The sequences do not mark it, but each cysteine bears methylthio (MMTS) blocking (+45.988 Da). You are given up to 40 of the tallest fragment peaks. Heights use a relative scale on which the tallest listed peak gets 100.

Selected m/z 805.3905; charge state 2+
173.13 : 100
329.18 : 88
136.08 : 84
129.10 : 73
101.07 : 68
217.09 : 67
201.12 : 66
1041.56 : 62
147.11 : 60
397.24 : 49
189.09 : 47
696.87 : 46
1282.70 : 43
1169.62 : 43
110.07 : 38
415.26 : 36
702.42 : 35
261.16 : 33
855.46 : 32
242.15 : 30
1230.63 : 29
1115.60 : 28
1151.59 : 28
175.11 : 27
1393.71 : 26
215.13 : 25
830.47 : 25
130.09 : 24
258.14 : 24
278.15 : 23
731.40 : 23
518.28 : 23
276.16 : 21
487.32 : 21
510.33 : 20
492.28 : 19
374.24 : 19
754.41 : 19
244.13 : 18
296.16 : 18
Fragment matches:
147.11,y1
261.16,y2
374.24,y3
487.32,y4
702.42,y6
830.47,y7
1115.60,y10
1230.63,y11
1393.71,y12
217.09,b2
130.09,y1-NH3
244.13,y2-NH3
1041.56,y9-NH3
189.09,a2
101.07,immonium Q
136.08,immonium Y
Top candidate: SEYDGDLQSQLLNK, near certain, 99%
Calculated monoisotopic mass: 1608.7631 Da
Cleavages seen: 9 of 13
Protein: E3 ubiquitin-protein ligase MYCBP2 (MYCBP2, A0A8V0X3S6)
Protein positions: 1879-1892
Protein's organism: Gallus gallus
Precursor neutral mass: 1608.766 Da
Stretches of unproven order: S1-E2, G5-L7, S9-Q10
Apparently also in the isolation window: TVQLQSVTHVIEEK (2+, m/z 805.94): b2 201.12, y2 276.16, b3 329.18, y4 518.28, y6 754.41, y7 855.46, y10 1169.62, y11 1282.70

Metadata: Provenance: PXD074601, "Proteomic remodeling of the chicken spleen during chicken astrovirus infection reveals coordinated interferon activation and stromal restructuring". Species sampled: Gallus gallus. The sample: strain: specific-pathogen-free White Leghorn; material: spleen; time: 4 days post-infection. The digest was prepared with trypsin. The mass spectrometer was Q Exactive.